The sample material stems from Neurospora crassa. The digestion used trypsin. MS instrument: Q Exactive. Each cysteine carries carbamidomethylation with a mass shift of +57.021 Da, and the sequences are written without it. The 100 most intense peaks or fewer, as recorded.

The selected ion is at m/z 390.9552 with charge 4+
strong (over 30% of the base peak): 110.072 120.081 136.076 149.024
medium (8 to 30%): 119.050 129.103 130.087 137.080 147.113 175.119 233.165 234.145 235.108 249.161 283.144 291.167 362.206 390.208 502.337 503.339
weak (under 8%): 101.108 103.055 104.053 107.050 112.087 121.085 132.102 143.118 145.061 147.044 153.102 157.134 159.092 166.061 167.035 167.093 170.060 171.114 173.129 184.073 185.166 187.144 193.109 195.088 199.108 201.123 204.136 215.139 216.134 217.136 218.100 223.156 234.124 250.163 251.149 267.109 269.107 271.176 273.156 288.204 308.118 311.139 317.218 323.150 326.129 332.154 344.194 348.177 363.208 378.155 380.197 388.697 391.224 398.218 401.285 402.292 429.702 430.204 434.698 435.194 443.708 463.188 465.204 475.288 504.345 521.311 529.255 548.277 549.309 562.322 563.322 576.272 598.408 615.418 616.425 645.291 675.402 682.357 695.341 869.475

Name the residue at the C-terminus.
It is lysine (K).

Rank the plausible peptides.
YFLHMGHLSIAGSK (0.99)

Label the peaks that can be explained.
101.108: imm(K), 104.053: imm(M), 110.072: imm(H), 120.081: imm(F), 121.085: imm(F) 13C, 129.103: y1-H2O, 130.087: y1-NH3, 136.076: imm(Y), 137.080: imm(Y) 13C, 145.061: int. GS, 147.113: y1, 167.093: int. GH-CO, 173.129: int. LS-CO, 195.088: int. GH, 201.123: int. LS, 216.134: y2-H2O, 217.136: y2-H2O 13C, 223.156: int. LH-CO, 234.145: y2, 251.149: int. LH, 269.107: int. HM, 273.156: y3-H2O, 283.144: a2, 291.167: y3, 311.139: b2, 326.129: int. HMG, 344.194: y4-H2O, 362.206: y4, 363.208: y4 13C, 398.218: y8-NH3(2+), 434.698: b7-H2O(2+), 443.708: b7(2+), 463.188: int. HMGH, 475.288: y5, 562.322: y6, 563.322: y6 13C, 675.402: y7, 869.475: y9